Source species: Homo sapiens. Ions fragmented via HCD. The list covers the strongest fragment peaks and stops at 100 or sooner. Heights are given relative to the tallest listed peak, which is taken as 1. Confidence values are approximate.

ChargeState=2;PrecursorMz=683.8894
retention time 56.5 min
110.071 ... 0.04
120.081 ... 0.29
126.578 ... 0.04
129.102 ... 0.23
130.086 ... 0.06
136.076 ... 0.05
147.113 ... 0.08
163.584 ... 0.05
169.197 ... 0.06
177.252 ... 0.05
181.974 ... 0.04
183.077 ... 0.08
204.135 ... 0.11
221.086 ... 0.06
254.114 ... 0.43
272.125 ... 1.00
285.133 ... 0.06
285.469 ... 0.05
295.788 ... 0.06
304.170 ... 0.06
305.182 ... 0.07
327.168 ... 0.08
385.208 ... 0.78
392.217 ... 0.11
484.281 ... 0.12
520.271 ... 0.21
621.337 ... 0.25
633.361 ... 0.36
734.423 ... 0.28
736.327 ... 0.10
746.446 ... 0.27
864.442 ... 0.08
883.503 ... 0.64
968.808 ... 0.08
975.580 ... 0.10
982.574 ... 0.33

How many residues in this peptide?
13 residues long.

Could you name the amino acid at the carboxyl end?
Lysine (K)

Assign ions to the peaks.
y1 147.11 | y2 204.14 | y3 305.18 | y4 392.22 | y5 520.27 | y6 633.36 | y7 746.45 | y8 883.50 | y9 982.57 | b3 272.13 | b4 385.21 | b5 484.28 | b6 621.34 | b7 734.42 | b9 975.58 | y1-H2O 129.10 | y1-NH3 130.09 | b2-H2O 183.08 | b3-H2O 254.11 | immonium H 110.07

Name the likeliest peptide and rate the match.
[Acetyl]-ASALVHILQSTGK (99%)

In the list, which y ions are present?
y1, y2, y3, y4, y5, y6, y7, y8 and y9.